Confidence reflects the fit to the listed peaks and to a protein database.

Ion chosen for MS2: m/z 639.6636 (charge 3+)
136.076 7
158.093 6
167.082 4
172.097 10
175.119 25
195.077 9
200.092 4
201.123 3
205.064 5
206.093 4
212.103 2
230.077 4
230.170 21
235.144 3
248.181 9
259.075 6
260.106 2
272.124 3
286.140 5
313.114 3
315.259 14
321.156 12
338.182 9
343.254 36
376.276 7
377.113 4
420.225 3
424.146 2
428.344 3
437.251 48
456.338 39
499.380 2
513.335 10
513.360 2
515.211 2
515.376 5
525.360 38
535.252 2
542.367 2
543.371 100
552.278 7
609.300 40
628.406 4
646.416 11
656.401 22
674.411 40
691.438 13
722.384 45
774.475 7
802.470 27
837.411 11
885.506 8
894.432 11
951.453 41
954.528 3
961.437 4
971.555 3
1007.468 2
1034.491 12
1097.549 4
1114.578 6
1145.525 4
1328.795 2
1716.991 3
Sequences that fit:
  (tmt)-IISMQM(ox)GGDLGEVYR selected as M+3 99%
Mods: a TMT 6/10/11-plex tag on the N-terminus and oxidation on M6
Elemental formula: C79[13C]4H137N20[15N]O26S2
Share of listed intensity explained: 63%
Measured neutral mass: 1915.969 Da (M+3 peak)
Order not shown by the fragments: M6-E12
Explained peaks:
b3	543.371
y3	437.251
b4	674.411
b2	456.338
b3-H2O	525.360
b1	343.254
b5	802.470
y1	175.119
b4-H2O	656.401
tag ion	230.170
a1	315.259
y2-NH3	321.156
a4	646.416
y2	338.182
b6-CH4SO	885.506
imm(Y)	136.076
a5	774.475
y1-NH3	158.093
b9-CH4SO	1114.578
a3	515.376
int. GDL	286.140
int. M(ox)G	205.064
int. M(ox)GGD	377.113
int. GGD	230.077
int. IS	201.123
a2	428.344
y3-NH3	420.225
int. MQ	260.106

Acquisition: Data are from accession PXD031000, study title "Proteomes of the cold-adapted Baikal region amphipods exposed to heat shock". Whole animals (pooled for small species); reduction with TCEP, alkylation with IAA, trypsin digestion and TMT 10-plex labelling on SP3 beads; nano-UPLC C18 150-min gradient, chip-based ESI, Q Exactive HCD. Conditions of this sample: organism: Eulimnogammarus cyaneus; material: whole body; mixed conditions: heat shock (24.6 °C, 24 h), control 6 °C before and after exposition, pooled reference. Digestion: trypsin. Mass spectrometer used: Q Exactive. Fragment m/z values are singly charged equivalents where a charge could be assigned, and as recorded otherwise.